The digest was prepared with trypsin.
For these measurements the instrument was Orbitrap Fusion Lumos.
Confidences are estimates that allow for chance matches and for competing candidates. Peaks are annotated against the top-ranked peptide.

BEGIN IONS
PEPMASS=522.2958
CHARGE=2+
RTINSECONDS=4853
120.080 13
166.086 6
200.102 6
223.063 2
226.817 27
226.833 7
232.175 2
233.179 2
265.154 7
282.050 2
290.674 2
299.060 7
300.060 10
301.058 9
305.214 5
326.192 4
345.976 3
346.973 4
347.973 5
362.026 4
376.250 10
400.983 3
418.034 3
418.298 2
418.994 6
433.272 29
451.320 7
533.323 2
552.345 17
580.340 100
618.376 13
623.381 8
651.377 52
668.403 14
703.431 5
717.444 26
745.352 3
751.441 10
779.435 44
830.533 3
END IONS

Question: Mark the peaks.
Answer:
m/z 166.086: y1 +F
m/z 265.154: y2 +V
m/z 376.250: b1 +(tmtpro)-A
m/z 433.272: b2 +G
m/z 580.340: b3 +F
m/z 651.377: b4 +A
m/z 779.435: b5 +Q
m/z 552.345: a3
m/z 623.381: a4
m/z 751.441: a5
m/z 200.102: int AQ
m/z 120.080: immonium F
m/z 305.214: whole tag

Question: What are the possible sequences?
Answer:
  (tmtpro)-AGFAQVF, 0.99

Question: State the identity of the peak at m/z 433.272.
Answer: m/z 433.272: b2, the first 2 residues (AG), charge 1+.

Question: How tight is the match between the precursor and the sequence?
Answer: Error -0.2 ppm vs. calculated m/z 522.2959.

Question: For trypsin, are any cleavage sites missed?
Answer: None.

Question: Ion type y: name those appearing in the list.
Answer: y1 and y2.